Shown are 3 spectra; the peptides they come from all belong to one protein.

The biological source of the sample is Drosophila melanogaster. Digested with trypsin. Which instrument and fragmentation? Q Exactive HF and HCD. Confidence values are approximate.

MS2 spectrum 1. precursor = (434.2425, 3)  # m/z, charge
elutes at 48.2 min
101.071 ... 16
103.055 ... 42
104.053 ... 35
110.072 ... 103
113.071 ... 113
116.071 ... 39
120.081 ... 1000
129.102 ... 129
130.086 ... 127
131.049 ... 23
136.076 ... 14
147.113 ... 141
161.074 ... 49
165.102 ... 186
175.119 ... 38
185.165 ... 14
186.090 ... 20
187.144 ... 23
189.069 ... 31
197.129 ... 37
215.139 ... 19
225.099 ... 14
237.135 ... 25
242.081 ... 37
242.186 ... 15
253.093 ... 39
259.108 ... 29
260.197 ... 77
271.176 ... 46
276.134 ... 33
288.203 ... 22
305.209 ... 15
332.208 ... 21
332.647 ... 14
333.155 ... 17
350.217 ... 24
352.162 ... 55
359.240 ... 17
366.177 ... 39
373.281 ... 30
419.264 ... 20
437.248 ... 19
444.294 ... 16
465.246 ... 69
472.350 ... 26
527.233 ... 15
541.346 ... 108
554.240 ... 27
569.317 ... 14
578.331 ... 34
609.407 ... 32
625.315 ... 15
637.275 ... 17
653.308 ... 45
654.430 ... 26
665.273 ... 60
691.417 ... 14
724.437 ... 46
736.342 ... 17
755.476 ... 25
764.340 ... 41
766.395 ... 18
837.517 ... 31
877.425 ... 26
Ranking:
1. FQGMLDHVILK [secure, 99%]
What each peak is: Imm-Q 101.071; Imm-M 104.053; Imm-H 110.072; Imm-F 120.081; y(1)-18 129.102; y(1)-17 130.086; y(1) 147.113; internal GM-28 161.074; y(3)^2 187.144; internal GM 189.069; internal DH-28 225.099; internal HV 237.135; y(2)-18 242.186; internal DH 253.093; b(2)-17 259.108; y(2) 260.197; b(2) 276.134; y(5)^2 305.209; b(3) 333.155; internal HVI 350.217; internal DHV 352.162; internal LDH 366.177; y(3) 373.281; y(7)^2 419.264; internal LDHV 465.246; y(4) 472.350; y(5) 609.407; y(6) 724.437; y(7) 837.517

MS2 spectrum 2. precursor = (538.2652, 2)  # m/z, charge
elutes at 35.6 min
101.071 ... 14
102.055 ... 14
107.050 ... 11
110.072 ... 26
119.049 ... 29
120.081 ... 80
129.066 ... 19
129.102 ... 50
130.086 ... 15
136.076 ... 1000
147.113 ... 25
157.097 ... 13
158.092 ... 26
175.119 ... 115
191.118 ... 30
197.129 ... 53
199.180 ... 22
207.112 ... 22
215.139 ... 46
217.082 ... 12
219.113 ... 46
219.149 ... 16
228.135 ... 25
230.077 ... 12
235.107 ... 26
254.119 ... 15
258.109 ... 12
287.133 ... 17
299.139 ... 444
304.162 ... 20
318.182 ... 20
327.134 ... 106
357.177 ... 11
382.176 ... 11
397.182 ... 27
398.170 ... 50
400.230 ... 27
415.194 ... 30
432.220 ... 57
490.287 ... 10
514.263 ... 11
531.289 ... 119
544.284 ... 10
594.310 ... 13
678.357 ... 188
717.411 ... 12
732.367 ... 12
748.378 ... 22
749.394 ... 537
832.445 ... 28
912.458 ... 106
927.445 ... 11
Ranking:
1. YYAFVQER [secure, 99%]
What each peak is: Imm-Q 101.071; Imm-E 102.055; Imm-F 120.081; Imm-Y 136.076; y(1)-17 158.092; y(1) 175.119; internal AF-28 191.118; internal YA-28 207.112; internal AF 219.113; internal VQ 228.135; internal YA 235.107; internal QE 258.109; y(2)-17 287.133; a(2) 299.139; y(2) 304.162; internal AFV 318.182; b(2) 327.134; internal VQE 357.177; internal YAF 382.176; b(3) 398.170; y(3)-17 415.194; y(3) 432.220; y(4)-17 514.263; y(4) 531.289; y(5) 678.357; y(6)-17 732.367; y(6) 749.394; y(7) 912.458

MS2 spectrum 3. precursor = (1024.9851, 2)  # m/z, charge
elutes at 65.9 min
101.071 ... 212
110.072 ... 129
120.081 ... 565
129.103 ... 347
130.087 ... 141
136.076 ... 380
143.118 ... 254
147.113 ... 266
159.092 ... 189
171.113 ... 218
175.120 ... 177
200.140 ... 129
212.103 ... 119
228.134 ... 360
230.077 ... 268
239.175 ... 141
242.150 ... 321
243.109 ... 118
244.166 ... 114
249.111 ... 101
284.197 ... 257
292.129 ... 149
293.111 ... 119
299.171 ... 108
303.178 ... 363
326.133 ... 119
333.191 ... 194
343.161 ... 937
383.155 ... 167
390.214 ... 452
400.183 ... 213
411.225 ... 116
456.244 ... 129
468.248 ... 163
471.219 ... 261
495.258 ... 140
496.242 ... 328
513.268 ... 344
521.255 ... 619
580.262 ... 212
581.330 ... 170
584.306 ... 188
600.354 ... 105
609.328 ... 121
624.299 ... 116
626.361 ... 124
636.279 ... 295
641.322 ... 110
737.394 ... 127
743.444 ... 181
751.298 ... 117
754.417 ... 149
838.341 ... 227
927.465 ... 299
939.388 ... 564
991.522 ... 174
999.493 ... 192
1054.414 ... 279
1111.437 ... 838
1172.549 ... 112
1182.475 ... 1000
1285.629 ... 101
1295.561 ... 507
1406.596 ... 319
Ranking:
1. GIINDLQIAGN[Deamidated]TSDDMGWK [secure, 99%]
What each peak is: Imm-Q 101.071; y(1)-18 129.103; y(1)-17 130.087; a(2) 143.118; y(1) 147.113; Imm-W 159.092; b(2) 171.113; internal IN-28 200.140; internal IN 228.134; internal ND 230.077; internal LQ 242.150; b(3) 284.197; y(2) 333.191; internal IND 343.161; y(3) 390.214; internal IIND 456.244; internal NDLQ 471.219; b(5)-18 495.258; b(5)-17 496.242; b(5) 513.268; y(4) 521.255; b(6)-17 609.328; y(5) 636.279; b(7) 754.417; y(7) 838.341; y(8) 939.388; y(9) 1054.414; y(10) 1111.437; y(11) 1182.475; y(12) 1295.561; y(13)-17 1406.596

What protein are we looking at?
ATP-dependent RNA helicase me31b (me31B, P23128).

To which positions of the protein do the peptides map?
GIINDLQIAGNTSDDMGWK (17-35), FQGMLDHVILK (217-227), YYAFVQER (273-280).

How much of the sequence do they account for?
38 of the 459 residues, or 8%.